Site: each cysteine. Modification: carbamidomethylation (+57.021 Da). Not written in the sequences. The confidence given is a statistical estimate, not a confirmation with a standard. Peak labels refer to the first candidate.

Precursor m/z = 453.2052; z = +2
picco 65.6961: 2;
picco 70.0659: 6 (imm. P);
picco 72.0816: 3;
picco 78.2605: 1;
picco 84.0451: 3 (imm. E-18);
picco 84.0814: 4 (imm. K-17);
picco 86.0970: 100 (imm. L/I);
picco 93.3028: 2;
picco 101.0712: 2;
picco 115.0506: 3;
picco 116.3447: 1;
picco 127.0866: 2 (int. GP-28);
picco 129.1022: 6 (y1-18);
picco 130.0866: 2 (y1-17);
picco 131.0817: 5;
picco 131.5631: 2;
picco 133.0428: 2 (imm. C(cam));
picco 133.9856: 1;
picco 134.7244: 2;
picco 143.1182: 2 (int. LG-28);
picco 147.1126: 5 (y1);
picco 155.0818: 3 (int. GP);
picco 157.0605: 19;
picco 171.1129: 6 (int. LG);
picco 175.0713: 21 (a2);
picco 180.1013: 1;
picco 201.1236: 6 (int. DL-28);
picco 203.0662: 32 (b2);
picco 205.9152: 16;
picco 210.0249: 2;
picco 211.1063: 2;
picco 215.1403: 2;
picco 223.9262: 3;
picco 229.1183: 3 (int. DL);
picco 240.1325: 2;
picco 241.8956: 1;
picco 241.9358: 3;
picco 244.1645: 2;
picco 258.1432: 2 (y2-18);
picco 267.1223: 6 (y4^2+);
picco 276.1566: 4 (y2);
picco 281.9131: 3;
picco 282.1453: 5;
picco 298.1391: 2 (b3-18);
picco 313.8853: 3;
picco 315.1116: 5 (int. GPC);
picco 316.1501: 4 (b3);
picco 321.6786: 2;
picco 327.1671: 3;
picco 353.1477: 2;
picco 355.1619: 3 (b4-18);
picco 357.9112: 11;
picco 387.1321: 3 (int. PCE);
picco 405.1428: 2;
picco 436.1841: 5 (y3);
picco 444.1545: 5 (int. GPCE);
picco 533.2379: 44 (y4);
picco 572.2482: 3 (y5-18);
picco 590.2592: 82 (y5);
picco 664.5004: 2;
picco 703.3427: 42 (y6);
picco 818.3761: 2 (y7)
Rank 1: SDLGPCEK
Posterior probability: 99%
Chemical formula: C36H60N10O15S | Calculated mass: 904.3960 Da | Precursor error: -0.2 ppm | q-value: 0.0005

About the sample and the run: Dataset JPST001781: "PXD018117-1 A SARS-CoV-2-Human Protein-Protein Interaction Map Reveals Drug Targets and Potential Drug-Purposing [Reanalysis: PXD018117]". The protease used was trypsin. The instrument was Q Exactive Plus.